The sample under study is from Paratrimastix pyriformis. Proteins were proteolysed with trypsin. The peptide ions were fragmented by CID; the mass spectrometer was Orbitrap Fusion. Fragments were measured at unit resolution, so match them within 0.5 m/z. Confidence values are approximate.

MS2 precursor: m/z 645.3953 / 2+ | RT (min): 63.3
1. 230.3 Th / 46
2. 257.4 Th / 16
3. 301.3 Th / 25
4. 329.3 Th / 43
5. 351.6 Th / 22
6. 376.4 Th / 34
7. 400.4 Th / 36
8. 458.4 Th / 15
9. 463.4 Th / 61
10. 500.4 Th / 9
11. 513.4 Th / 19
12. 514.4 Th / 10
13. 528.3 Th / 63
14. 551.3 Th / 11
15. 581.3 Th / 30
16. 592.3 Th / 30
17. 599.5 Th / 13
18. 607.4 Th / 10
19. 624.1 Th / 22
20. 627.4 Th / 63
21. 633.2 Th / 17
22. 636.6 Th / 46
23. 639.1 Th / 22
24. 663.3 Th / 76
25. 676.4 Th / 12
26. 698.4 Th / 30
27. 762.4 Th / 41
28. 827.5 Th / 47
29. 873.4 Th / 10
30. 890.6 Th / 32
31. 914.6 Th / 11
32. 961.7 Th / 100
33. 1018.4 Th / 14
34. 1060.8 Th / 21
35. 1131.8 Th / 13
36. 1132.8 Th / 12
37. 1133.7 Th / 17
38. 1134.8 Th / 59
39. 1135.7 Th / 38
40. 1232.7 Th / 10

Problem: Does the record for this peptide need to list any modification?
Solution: Yes. Modification(s): a TMT 6/10/11-plex tag on the N-terminus and a TMT 6/10/11-plex tag on K8.

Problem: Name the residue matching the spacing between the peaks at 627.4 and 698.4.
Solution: That is a gap of 71.0, so it matches alanine (A) (residue mass 71.0).

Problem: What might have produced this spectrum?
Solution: [TMT6plex]-VAQVAESK[TMT6plex]
Reliability: 0.99
Other contenders: none in contention

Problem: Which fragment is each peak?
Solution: 376.4 y1+ | 463.4 y2+ | 592.3 y3+ | 663.3 y4+ | 762.4 y5+ | 890.6 y6+ | 961.7 y7+ | 329.3 b1+ | 400.4 b2+ | 528.3 b3+ | 627.4 b4+ | 698.4 b5+ | 827.5 b6+ | 914.6 b7+ | 873.4 y6-NH3+ | 301.3 a1+ | 500.4 a3+ | 636.6 precursor-H2O++